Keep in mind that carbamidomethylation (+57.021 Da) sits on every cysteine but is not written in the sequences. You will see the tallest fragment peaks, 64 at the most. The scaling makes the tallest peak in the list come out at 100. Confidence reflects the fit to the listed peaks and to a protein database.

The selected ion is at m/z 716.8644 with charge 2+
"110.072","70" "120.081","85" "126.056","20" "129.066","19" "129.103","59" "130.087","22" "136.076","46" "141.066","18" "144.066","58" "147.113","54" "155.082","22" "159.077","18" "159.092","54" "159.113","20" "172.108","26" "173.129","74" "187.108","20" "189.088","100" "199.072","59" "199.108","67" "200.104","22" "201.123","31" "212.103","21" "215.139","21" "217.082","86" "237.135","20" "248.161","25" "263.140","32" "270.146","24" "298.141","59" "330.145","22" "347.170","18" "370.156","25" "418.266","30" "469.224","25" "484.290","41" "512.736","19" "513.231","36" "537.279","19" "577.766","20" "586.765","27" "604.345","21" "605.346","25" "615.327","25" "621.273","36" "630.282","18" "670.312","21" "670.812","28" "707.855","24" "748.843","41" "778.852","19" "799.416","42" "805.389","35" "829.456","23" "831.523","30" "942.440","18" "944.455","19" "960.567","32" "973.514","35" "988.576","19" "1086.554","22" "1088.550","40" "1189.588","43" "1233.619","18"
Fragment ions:
263.140 → y2 +PF
799.416 → y7
1086.554 → y10 +SSI
1233.619 → y11 +F
200.104 → b2 +QA
347.170 → b3 +F
330.145 → b3-NH3
172.108 → a2
707.855 → precursor-H2O(2+)
110.072 → imm. H
120.081 → imm. F
ID: QAFSSIGQITHPF [45%]

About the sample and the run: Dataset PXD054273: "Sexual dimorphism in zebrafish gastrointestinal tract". The biological material was derived from Danio rerio. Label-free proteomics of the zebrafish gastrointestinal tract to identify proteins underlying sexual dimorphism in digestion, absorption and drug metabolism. The sample: material: gastrointestinal tract. Proteins were subjected to digestion with trypsin. Fragmentation was carried out by HCD, with Q Exactive HF as the instrument.